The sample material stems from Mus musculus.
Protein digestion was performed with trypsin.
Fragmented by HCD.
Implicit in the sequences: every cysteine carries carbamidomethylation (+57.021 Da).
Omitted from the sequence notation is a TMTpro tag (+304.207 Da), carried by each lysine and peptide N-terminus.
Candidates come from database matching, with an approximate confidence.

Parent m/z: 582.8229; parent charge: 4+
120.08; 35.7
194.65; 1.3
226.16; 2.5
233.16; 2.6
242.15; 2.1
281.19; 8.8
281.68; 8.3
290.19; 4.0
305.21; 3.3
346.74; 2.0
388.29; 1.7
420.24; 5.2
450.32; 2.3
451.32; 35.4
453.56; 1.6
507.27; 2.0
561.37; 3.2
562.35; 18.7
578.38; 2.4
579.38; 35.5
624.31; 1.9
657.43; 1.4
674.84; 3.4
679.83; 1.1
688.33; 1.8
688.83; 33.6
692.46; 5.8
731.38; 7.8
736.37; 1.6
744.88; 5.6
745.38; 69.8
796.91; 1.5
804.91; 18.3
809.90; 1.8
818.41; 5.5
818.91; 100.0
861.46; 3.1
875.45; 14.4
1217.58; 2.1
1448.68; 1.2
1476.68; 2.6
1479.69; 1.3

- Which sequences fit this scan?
  * DSPTQEREELFIQK	0.99

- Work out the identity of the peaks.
  immonium F 120.08; y_1(2+) 226.16; int IQ 242.15; y_2-NH3(2+) 281.68; y_2(2+) 290.19; whole tag 305.21; y_3(2+) 346.74; b_1 420.24; y_1 451.32; b_2 507.27; y_2-H2O 561.37; y_2-NH3 562.35; y_2 579.38; b_8(2+) 624.31; b_9-H2O(2+) 679.83; b_9(2+) 688.83; y_3 692.46; b_10-H2O(2+) 736.37; b_10(2+) 745.38; b_11-H2O(2+) 809.90; b_11(2+) 818.91; b_12(2+) 875.45